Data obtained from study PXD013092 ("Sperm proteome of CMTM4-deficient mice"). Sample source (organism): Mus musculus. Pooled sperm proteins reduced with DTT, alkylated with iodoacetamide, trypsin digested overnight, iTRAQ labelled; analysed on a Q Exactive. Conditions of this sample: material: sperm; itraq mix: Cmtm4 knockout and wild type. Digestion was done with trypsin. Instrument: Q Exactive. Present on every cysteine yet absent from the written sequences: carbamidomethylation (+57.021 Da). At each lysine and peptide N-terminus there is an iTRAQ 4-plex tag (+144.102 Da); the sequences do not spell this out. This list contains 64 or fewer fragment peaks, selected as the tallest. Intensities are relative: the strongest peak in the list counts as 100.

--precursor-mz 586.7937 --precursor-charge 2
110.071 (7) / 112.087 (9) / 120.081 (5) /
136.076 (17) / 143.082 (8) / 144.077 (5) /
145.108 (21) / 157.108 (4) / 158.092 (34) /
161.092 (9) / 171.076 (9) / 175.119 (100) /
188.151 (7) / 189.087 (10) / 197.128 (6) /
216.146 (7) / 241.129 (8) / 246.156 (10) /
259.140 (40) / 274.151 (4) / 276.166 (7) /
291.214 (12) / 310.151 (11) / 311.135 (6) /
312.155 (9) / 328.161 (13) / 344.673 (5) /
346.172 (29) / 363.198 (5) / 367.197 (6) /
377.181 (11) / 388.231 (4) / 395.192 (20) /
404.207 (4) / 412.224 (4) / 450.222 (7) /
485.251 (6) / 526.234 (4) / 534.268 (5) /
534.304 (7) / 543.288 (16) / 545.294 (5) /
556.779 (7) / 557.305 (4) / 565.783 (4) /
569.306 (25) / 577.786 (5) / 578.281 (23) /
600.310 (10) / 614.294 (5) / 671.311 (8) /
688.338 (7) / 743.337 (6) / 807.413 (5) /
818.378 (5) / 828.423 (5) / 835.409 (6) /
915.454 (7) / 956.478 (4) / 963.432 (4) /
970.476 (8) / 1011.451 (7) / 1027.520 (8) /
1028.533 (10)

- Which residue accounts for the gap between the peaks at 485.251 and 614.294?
  The interval measures 129.043 and matches glutamate (E), residue mass 129.043.

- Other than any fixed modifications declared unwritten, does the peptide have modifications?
  No modification to report.

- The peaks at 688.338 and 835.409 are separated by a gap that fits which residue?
  It works out to 147.071, which fits phenylalanine (F) (residue mass 147.068).

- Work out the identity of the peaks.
    175.119 y1
  485.251 y3
  614.294 y4
  743.337 y5
  450.222 y6²⁺
  274.151 b1
  688.338 b4
  344.673 b4²⁺
  835.409 b5
  157.108 y1-H2O
  158.092 y1-NH3
  671.311 b4-NH3
  818.378 b5-NH3
  246.156 a1
  807.413 a5
  577.786 prec-H2O²⁺
  578.281 prec-NH3²⁺
  112.087 R-NH3 immonium
  120.081 F immonium
  136.076 Y immonium
  145.108 whole tag

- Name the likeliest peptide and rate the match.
  EREEFYR (very high)